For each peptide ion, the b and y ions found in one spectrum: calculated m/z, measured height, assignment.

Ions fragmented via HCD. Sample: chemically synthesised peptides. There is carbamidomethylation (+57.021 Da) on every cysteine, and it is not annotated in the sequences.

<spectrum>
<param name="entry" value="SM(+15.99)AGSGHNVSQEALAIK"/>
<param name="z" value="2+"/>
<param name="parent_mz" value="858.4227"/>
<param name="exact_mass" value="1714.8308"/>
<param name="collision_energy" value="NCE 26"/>
<peak_mz>147.113 235.075 260.197 306.112 331.234 363.133 444.318 450.165 515.355 601.249 605.333 633.844 636.767 644.246 644.398 677.360 693.309 705.870 728.828 741.389 758.289 785.370 857.357 859.488 944.389 958.557 1072.448 1072.600 1201.490 1209.659 1266.680 1272.527 1353.712 1385.611 1410.734 1456.649 1481.771 1569.733</peak_mz>
<y>0.39 0.22 0.50 0.11 0.56 0.06 0.22 0.06 0.28 0.33 0.11 0.06 1.00 0.33 0.11 0.06 0.72 0.44 0.61 0.78 0.22 0.17 0.44 0.56 0.17 0.28 0.11 0.56 0.17 0.17 0.22 0.17 0.06 0.33 0.11 0.44 0.17 0.22</y>
<label>"y1" "b2" "y2" "b3" "y3" "b4" "y4" "b5" "y5" "b12(2+)" "y11(2+)" "y12(2+)" "b13(2+)" "b7" "y6" "y13(2+)" "b14(2+)" "y14(2+)" "b15(2+)" "y15(2+)" "b8" "b16(2+)" "b9" "y8" "b10" "y9" "b11" "y10" "b12" "y11" "y12" "b13" "y13" "b14" "y14" "b15" "y15" "b16"</label>
</spectrum>

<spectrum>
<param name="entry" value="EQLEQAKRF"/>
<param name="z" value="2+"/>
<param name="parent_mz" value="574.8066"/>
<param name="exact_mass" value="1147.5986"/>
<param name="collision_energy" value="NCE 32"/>
<peak_mz>166.086 258.108 322.187 325.193 371.193 446.256 450.282 492.267 521.319 649.378 778.421 891.505</peak_mz>
<y>0.26 0.61 0.28 0.15 0.16 0.34 0.25 0.28 0.31 0.76 0.95 1.00</y>
<label>"y1" "b2" "y2" "y5(2+)" "b3" "y7(2+)" "y3" "b8(2+)" "y4" "y5" "y6" "y7"</label>
</spectrum>

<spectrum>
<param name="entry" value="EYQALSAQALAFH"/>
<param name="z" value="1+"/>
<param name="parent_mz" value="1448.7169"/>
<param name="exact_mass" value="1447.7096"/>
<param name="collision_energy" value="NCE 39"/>
<peak_mz>156.077 293.113 303.145 374.182 421.172 487.266 492.209 558.303 605.293 692.325 763.362 962.458</peak_mz>
<y>1.00 0.10 0.36 0.17 0.51 0.06 0.30 0.07 0.08 0.05 0.03 0.04</y>
<label>"y1" "b2" "y2" "y3" "b3" "y4" "b4" "y5" "b5" "b6" "b7" "b9"</label>
</spectrum>

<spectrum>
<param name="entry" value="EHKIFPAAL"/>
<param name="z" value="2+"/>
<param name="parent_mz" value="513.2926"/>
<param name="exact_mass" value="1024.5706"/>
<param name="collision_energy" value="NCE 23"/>
<peak_mz>132.102 203.139 267.109 274.176 371.229 376.708 395.204 412.227 447.745 448.771 508.288 518.297 631.381 655.356 752.409 759.476 823.446 894.483</peak_mz>
<y>0.21 0.40 0.15 0.03 0.37 0.02 0.03 0.23 1.00 0.13 0.08 0.10 0.02 0.21 0.03 0.23 0.24 0.19</y>
<label>"y1" "y2" "b2" "y3" "y4" "b6(2+)" "b3" "b7(2+)" "b8(2+)" "y8(2+)" "b4" "y5" "y6" "b5" "b6" "y7" "b7" "b8"</label>
</spectrum>